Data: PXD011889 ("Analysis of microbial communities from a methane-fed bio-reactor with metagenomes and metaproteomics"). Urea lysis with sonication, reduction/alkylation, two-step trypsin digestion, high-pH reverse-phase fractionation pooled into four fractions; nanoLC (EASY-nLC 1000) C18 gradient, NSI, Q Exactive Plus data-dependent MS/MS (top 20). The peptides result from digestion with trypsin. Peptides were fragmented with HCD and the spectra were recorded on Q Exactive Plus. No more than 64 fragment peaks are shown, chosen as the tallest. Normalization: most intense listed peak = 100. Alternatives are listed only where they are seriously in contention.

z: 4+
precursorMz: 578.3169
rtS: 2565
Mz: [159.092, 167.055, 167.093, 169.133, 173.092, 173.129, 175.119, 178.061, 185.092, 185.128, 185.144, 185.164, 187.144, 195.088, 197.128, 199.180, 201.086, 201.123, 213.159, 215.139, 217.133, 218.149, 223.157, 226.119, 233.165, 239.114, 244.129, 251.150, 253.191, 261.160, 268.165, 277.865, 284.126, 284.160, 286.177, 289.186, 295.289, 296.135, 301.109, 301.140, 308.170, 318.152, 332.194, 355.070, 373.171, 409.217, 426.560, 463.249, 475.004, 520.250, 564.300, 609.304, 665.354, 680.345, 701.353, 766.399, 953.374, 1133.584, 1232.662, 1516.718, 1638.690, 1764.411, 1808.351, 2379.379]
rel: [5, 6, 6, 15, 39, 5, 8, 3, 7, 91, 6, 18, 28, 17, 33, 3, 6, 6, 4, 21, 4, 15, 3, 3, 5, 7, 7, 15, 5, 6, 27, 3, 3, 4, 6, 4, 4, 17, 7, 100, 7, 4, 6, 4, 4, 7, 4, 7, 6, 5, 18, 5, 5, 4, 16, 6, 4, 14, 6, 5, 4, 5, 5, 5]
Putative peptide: LALTAAETGHLVFATLHTSSAAK
Confidence: 0.85
Modified residues: none
Monoisotopic mass: 2309.2379 Da
Precursor mass error: +0.2 ppm
Intensity explained: 35%
Cleavages seen: 8 of 22
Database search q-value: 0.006
Protein match: Type IV pilus twitching motility protein PilT (H4W19_09050, A0A7G6US61)
Position in protein: 213-235
Order not fixed by the main ion series: L1-A2, L3-L11, F13-L16, A22-K23
Ion assignments:
- 185.128: b2
- 201.123: y2-NH3
- 218.149: y2
- 226.119: internal TAA-H2O
- 244.129: internal TAA
- 268.165: internal ALT-H2O
- 286.177: internal ALT
- 289.186: y3
- 296.135: internal TGH
- 308.170: internal GHL
- 373.171: internal TAAE
- 409.217: internal TGHL
- 463.249: y5
- 564.300: y6
- 701.353: y7
- 1133.584: y11
- 1232.662: y12